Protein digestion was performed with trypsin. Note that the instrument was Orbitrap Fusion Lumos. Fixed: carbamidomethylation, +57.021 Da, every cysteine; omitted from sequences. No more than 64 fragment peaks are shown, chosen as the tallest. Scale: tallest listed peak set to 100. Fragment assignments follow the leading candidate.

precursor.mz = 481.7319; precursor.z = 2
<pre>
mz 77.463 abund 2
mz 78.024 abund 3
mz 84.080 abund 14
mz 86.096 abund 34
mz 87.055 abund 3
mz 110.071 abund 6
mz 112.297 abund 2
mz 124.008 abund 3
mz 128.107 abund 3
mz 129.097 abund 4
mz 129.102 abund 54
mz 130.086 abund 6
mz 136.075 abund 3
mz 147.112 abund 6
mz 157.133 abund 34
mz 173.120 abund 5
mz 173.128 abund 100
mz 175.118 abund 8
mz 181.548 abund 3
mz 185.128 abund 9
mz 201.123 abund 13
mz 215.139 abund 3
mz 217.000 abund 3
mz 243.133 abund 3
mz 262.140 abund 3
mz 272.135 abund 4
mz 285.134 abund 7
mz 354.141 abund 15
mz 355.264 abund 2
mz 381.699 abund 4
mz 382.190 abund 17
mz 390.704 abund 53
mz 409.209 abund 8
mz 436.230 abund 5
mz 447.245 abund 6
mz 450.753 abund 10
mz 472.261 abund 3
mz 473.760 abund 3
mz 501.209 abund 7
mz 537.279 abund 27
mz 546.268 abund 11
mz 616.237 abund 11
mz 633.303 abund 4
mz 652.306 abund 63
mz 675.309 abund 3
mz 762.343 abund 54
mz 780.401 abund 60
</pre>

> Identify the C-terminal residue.
Lysine, written K.

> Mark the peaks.
imm. K-NH3	84.080
imm. L/I	86.096
imm. H	110.071
y1-H2O	129.102
y1-NH3	130.086
y1	147.112
a2	173.128
b2	201.123
y2	262.140
internal-SEH	354.141
y3	409.209
internal-SEHF	501.209
y4	546.268
y5	675.309
y6	762.343

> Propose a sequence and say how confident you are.
SISEHFDK (confidence 99%)

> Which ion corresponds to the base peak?
You are looking at a2 at m/z 173.128, which corresponds to the first 2 residues (SI), charge 1+, minus CO.

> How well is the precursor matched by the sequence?
With a calculated m/z of 481.7325, the error comes to -1.3 ppm.